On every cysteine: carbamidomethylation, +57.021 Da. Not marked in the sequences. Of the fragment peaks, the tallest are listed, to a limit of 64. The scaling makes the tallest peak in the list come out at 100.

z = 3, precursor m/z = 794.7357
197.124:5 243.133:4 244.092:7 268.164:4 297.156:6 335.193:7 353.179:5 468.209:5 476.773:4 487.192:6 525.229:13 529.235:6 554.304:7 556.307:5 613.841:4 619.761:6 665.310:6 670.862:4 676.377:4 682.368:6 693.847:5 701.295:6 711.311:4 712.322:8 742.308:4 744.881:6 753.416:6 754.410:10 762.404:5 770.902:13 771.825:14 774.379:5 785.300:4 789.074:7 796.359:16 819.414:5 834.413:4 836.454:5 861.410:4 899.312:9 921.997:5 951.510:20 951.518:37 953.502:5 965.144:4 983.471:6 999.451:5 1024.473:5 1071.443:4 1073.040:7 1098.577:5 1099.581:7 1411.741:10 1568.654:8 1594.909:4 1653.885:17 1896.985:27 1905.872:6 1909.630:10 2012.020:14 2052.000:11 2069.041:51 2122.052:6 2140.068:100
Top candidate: ELAGDGWLEANKFPTATFVSTK
ID confidence: confident
Modifications: none; Formula: C109H164N26O34; Calculated monoisotopic mass: 2381.1903 Da; Intensity explained: 61%; Cleavages seen: 14 of 21; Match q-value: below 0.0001; Source protein: YceI-family periplasmic protein (CCNA_03503, A0A0H3CBR8); Organism: Caulobacter vibrioides; Measured neutral mass: 2381.185 Da
Explained peaks:
b2: 243.133
int(AGD): 244.092
y3: 335.193
b4-H2O: 353.179
b5-H2O: 468.209
b6-H2O: 525.229
y11²⁺: 613.841
y12²⁺: 670.862
y6: 682.368
b7-H2O: 711.311
y7: 753.416
y14-NH3²⁺: 762.404
y14²⁺: 770.902
prec-NH3³⁺: 789.074
y8-H2O: 836.454
y9: 951.518
b10-H2O: 1024.473
y10: 1098.577
y13: 1411.741
y15: 1653.885
y17: 1896.985
y18: 2012.020
y19-NH3: 2052.000
y19: 2069.041
y20-H2O: 2122.052
y20: 2140.068

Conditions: Sample source (organism): Caulobacter vibrioides NA1000. Enzyme: trypsin. Tandem mass spectra were obtained on timsTOF Pro.